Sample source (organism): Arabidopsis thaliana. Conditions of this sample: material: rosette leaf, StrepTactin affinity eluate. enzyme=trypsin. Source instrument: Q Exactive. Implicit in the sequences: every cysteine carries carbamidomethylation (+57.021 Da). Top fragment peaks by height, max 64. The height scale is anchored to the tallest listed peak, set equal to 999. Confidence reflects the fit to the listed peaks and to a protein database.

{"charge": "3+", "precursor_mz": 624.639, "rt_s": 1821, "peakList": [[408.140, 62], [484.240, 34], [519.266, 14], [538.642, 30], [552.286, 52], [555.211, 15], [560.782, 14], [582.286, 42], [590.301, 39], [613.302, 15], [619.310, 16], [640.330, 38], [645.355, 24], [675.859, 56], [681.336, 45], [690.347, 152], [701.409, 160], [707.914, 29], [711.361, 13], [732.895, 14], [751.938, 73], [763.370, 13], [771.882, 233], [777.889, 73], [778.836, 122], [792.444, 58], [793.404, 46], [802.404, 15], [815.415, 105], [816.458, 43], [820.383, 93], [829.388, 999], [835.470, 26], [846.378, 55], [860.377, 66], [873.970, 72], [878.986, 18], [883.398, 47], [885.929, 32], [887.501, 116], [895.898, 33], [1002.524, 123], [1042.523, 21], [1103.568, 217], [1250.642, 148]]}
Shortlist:
#1 TIDYEFTDGGKEVELR - 99%
Mods: none
Calculated monoisotopic mass: 1870.8949 Da
Backbone bonds with an ion: 9 of 15
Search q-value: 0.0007
Observed mass: 1870.895 Da
Cleavage: one end was not made by the enzyme
Residues whose order the peaks leave open: G9-K11, E12-R16
Peak annotations: 408.14: internal DYE, 552.29: y10^2+, 555.21: internal DYEF, 645.36: y5, 681.34: y12-18^2+, 690.35: y12^2+, 763.37: y13-17^2+, 771.88: y13^2+, 820.38: y14-18^2+, 829.39: y14^2+, 885.93: y15^2+, 887.50: y8, 1002.52: y9, 1103.57: y10, 1250.64: y11